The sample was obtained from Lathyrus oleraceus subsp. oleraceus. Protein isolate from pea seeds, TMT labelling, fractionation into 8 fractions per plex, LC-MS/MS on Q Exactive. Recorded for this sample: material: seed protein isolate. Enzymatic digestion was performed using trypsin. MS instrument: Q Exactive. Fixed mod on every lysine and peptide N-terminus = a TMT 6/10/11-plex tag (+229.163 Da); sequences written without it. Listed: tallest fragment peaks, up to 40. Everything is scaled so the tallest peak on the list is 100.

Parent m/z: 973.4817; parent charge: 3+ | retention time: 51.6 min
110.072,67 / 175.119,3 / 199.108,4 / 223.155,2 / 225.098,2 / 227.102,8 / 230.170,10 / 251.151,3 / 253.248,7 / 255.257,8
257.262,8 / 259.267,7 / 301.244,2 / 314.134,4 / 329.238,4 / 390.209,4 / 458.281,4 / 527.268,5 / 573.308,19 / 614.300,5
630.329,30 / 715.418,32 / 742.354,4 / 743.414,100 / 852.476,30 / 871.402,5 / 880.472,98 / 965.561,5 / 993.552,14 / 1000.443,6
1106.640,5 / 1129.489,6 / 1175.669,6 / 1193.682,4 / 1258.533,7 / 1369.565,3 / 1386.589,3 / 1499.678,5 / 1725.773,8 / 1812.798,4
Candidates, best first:
#1 VEDGLHIISPELQEEEEQSHSQR: high
Modifications: only the fixed ones
Theoretical neutral mass: 2917.4256 Da
Mass error: -0.8 ppm
Intensity explained: 95%
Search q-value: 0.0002
Peak assignments: y1+ 175.119, y3+ 390.209, y4+ 527.268, y5+ 614.300, y6+ 742.354, y7+ 871.402, y8+ 1000.443, y9+ 1129.489, y10+ 1258.533, y11+ 1386.589, y12+ 1499.678, y14+ 1725.773, y15+ 1812.798, b1+ 329.238, b2+ 458.281, b3+ 573.308, b4+ 630.329, b5+ 743.414, b6+ 880.472, b7+ 993.552, b8+ 1106.640, b9+ 1193.682, y11-NH3+ 1369.565, b9-H2O+ 1175.669, a1+ 301.244, a5+ 715.418, a6+ 852.476, a7+ 965.561, int. PE-CO 199.108, int. LH-CO 223.155, int. SH 225.098, int. PE 227.102, int. LH 251.151, int. SPE 314.134, immonium H 110.072, whole tag 230.170